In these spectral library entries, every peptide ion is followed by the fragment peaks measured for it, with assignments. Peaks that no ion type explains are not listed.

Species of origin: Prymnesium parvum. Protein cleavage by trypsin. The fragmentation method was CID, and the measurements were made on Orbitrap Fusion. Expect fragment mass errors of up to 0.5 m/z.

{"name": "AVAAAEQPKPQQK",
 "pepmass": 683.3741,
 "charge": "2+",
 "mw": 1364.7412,
 "masses": [295.2, 495.3, 500.5, 513.3, 641.4, 674.8, 725.3, 866.4, 982.6, 1124.6],
 "heights": [20, 35, 75, 51, 47, 100, 76, 22, 22, 34],
 "ann": ["b4-H2O+", "b6-H2O+", "y4+", "b6+", "b7+", "precursor-H2O++", "y6+", "b9+", "y8+", "y10+"]}
Estimated probability: 0.99